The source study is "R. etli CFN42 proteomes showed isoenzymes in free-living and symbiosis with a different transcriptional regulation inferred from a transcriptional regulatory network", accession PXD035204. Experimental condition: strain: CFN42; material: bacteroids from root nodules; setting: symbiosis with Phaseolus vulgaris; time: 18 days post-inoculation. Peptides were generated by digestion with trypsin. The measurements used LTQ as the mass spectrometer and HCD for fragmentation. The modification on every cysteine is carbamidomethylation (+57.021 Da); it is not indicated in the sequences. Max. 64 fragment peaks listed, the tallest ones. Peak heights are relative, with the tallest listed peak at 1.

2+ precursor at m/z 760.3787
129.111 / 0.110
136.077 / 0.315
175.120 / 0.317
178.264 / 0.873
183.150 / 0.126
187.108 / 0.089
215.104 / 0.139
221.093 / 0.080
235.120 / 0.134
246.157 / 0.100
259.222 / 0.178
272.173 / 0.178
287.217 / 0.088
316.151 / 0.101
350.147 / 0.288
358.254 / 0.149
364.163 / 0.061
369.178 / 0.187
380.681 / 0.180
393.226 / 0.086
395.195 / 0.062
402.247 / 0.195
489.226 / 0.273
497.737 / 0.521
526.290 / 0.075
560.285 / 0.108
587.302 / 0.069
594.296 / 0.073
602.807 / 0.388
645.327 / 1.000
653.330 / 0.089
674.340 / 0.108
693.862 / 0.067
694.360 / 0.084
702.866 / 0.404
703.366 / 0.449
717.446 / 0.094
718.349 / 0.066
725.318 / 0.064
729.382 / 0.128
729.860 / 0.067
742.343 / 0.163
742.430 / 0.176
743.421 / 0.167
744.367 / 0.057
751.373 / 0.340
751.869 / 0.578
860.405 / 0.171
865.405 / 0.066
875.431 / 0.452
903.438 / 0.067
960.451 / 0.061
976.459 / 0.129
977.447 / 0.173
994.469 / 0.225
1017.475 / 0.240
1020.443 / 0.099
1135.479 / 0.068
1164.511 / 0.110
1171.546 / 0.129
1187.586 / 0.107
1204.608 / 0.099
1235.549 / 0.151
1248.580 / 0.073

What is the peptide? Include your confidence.
DVTPIPHN(deam)GCRPR
Conf.: firm, 98%
Could also be: nothing close

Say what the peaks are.
175.12 -> y1 | 187.11 -> a2 | 215.10 -> b2 | 235.12 -> internal-PH | 272.17 -> y2 | 316.15 -> b3 | 350.15 -> internal-PHN(deam) | 380.68 -> y6++ | 395.20 -> b4-H2O | 489.23 -> y8-NH3++ | 497.74 -> y8++ | 526.29 -> b5 | 560.29 -> internal-PIPHN(deam) | 594.30 -> y10-NH3++ | 602.81 -> y10++ | 645.33 -> y5 | 653.33 -> y11++ | 693.86 -> y12-H2O++ | 694.36 -> y12-H2O++ isotope | 702.87 -> y12++ | 703.37 -> y12++ isotope | 751.37 -> precursor-H2O++ | 751.87 -> precursor-NH3++ | 875.43 -> b8 | 977.45 -> y8-NH3 | 994.47 -> y8 | 1187.59 -> y10-NH3 | 1204.61 -> y10 | 1248.58 -> b11

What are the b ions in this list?
b2, b3, b5, b8 and b11.

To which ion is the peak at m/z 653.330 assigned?
The peak at m/z 653.330 is the ion y11++, which here means the last 11 residues (TPIPHNGCRPR), charge 2+.